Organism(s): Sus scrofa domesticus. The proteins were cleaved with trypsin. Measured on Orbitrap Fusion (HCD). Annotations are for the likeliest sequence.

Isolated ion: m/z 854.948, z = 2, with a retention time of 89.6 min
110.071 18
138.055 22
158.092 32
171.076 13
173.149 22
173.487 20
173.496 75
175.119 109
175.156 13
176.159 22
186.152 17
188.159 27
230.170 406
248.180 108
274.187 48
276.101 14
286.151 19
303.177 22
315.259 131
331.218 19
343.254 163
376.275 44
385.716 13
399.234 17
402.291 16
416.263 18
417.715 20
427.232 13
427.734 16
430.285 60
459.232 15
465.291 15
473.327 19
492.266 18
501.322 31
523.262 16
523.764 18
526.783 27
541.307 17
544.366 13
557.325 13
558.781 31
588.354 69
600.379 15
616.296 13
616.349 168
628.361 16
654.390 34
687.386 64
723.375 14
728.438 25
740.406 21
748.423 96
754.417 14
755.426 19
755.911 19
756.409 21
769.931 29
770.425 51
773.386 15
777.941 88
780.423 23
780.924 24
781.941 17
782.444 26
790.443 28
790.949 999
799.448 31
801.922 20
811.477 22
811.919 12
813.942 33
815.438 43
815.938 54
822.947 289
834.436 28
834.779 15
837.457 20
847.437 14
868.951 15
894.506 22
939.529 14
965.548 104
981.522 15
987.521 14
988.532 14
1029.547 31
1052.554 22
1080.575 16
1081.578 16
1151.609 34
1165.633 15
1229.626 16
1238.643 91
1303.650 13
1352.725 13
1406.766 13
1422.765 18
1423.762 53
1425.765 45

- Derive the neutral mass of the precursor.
  1707.881 Da, i.e. (m/z − 1.00728) × 2.

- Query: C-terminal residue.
  R, arginine.

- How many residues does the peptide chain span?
  The peptide has 14 residues.

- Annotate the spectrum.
  175.12 -> y1 +R, 303.18 -> y3 +GA, 416.26 -> y4 +L, 600.38 -> y6 +AL, 728.44 -> y7 +Q, 343.25 -> b1 +[TMT6plex]-I, 430.29 -> b2 +S, 501.32 -> b3 +A, 616.35 -> b4 +D, 687.39 -> b5 +A, 158.09 -> y1-NH3, 286.15 -> y3-NH3, 399.23 -> y4-NH3, 811.48 -> y8-CH4SO, 1029.55 -> y10-CH4SO, 770.43 -> b6-CH4SO, 315.26 -> a1, 402.29 -> a2, 473.33 -> a3, 588.35 -> a4, 822.95 -> parent-CH4SO^2, 230.17 -> intact tag

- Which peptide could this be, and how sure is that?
  [TMT6plex]-ISADAM[Oxidation]M[Oxidation]QALLGAR [99%]